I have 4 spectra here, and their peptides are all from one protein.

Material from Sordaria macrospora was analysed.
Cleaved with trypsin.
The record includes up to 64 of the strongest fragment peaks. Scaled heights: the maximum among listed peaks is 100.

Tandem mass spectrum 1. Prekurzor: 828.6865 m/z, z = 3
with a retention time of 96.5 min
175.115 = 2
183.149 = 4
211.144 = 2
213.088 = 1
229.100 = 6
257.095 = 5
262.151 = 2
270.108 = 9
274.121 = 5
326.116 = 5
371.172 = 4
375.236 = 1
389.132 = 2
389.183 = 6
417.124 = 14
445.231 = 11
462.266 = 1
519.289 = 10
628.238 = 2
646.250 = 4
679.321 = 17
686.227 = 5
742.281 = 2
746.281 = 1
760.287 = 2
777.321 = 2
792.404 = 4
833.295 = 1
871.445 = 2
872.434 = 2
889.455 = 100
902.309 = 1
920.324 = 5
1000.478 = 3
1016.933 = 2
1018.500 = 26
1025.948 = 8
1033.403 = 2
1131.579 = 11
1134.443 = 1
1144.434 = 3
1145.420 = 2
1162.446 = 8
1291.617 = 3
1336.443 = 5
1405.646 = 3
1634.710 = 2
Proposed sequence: C[Carbamidomethyl]IC[Carbamidomethyl]PDGFGGDNC[Carbamidomethyl]LEPLC[Carbamidomethyl]GSLSR, 99%
Peak identities:
889.46  y8
1018.50  y9
679.32  y6
445.23  y8++
1131.58  y10
519.29  y5
270.11  internal PDG
1025.95  y19++
1336.44  b12-NH3
274.12  b2
792.40  y7
371.17  internal IC[Carbamidomethyl]P
183.15  internal PL-CO
1000.48  y9-H2O
1291.62  y11
1405.65  y12
211.14  internal PL
871.45  y8-H2O
1634.71  y15
262.15  y2
1016.93  y19-H2O++
175.12  y1
872.43  y8-NH3
213.09  internal PD
375.24  y3
462.27  y4

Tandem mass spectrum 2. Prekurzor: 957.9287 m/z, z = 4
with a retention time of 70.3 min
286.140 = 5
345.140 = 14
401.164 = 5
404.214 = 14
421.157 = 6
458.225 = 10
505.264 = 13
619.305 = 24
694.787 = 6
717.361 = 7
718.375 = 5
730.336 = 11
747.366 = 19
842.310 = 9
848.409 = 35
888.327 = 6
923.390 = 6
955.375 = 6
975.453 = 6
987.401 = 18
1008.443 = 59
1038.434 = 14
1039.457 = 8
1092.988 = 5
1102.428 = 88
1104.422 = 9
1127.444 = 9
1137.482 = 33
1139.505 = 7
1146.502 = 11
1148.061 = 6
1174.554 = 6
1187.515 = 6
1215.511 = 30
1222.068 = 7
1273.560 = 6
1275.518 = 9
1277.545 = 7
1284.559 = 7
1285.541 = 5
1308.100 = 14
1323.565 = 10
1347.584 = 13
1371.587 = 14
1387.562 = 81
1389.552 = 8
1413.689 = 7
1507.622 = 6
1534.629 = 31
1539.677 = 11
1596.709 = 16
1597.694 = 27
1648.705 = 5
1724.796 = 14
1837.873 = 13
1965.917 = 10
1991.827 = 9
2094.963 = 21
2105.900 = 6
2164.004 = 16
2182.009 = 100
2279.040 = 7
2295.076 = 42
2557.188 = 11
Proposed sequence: M[Oxidation]LC[Carbamidomethyl]GEHGSVDIGDFLSEQIKGPASFEC[Carbamidomethyl]TQNTGEAK, 90%
Peak identities:
2182.01  y20
1102.43  b10
1387.56  b13
1008.44  y9
2295.08  y21
848.41  y8
1137.48  y10
1534.63  b14
1215.51  b11
619.31  y6
2094.96  y19
747.37  y7
987.40  b9
1596.71  y15
2164.00  y20-H2O
1724.80  y16
1371.59  y12
1038.43  b10-CH4SO
404.21  y4
345.14  internal SEQ
1837.87  y17
505.26  y5
730.34  y7-NH3
2557.19  y23
1539.68  y14
1965.92  y18
458.23  internal LSEQ
1323.57  b13-CH4SO
1991.83  b18
1284.56  y11
421.16  b3
888.33  b8
1187.52  a11
1148.06  y21++
923.39  b17-H2O++
286.14  internal DIG
401.16  internal DIGD

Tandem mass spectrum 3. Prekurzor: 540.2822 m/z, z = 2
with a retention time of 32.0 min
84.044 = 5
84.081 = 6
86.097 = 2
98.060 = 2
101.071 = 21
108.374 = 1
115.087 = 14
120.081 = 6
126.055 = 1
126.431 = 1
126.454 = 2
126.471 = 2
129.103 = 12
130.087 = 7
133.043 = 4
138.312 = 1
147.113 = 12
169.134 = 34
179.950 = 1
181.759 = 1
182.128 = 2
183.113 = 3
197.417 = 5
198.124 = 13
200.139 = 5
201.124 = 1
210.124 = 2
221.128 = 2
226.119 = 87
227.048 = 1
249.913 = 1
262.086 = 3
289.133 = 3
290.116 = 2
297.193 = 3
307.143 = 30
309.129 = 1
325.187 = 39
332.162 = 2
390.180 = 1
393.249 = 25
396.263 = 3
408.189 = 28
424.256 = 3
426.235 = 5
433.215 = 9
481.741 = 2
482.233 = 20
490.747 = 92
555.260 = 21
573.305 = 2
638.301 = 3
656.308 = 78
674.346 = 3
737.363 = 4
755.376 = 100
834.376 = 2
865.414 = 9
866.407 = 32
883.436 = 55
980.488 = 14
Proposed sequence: VPQVTFTC[Carbamidomethyl]K, 99%
Peak identities:
755.38  y6
490.75  y8++
226.12  internal PQ
656.31  y5
883.44  y7
325.19  b3
169.13  a2
866.41  y7-NH3
307.14  y2
408.19  y3
555.26  y4
101.07  Q immonium
482.23  y8-NH3++
980.49  y8
198.12  internal PQ-CO
147.11  y1
129.10  y1-H2O
433.22  y7-H2O++
130.09  y1-NH3
84.08  K-NH3 immonium
120.08  F immonium
84.04  Q-NH3 immonium
426.24  internal PQVT
737.36  y6-H2O
133.04  C(cam) immonium
638.30  y5-H2O
297.19  a3
424.26  b4
289.13  y2-H2O
674.35  internal PQVTFT
396.26  a4
262.09  internal TC[Carbamidomethyl]
183.11  internal VT-H2O
481.74  y8-H2O++
573.31  internal PQVTF
290.12  y2-NH3
201.12  internal VT
390.18  y3-H2O

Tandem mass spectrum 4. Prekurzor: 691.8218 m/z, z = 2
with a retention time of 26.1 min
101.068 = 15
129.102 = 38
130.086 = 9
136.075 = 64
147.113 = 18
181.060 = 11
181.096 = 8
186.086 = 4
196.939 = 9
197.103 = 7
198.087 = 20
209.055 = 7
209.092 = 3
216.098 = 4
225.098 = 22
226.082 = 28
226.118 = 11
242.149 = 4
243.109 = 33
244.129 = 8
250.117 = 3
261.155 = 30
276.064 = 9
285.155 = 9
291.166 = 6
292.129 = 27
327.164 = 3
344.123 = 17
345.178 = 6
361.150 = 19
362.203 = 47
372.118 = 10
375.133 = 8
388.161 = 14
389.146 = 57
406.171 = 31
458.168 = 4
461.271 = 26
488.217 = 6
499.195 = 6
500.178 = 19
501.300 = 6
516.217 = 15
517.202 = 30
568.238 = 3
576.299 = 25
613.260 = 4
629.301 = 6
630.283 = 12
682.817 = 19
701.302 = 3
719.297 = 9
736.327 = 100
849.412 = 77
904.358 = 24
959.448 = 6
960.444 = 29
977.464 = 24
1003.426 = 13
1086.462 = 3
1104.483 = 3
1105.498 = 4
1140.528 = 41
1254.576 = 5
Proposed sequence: QNYQIC[Carbamidomethyl]DVTNK, 99%
Peak identities:
736.33  y6
849.41  y7
136.08  Y immonium
389.15  b3-NH3
362.20  y3
1140.53  y9
129.10  y1-H2O
243.11  b2
406.17  b3
261.16  y2
517.20  b4-NH3
960.44  y8-NH3
226.08  b2-NH3
292.13  internal YQ
461.27  y4
576.30  y5
904.36  b7-H2O
977.46  y8
225.10  b2-H2O
198.09  internal TN-H2O
682.82  prec-H2O++
147.11  y1
516.22  b4-H2O
388.16  b3-H2O
1003.43  b8-H2O
630.28  b5-NH3
276.06  internal C[Carbamidomethyl]D
719.30  y6-NH3
130.09  y1-NH3
375.13  internal C[Carbamidomethyl]DV
244.13  y2-NH3
345.18  y3-NH3
488.22  internal IC[Carbamidomethyl]DV
629.30  b5-H2O
1254.58  y10
242.15  internal QI
216.10  internal TN
1104.48  b9-H2O

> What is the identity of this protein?
Uncharacterized protein (SMACR_05816, A0A8S8ZGC0).

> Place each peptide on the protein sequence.
CICPDGFGGDNCLEPLCGSLSR (74-95), QNYQICDVTNK (148-158), VPQVTFTCK (168-176), MLCGEHGSVDIGDFLSEQIKGPASFECTQNTGEAK (232-266).

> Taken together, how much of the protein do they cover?
Covered residues: 77/1080 (7%).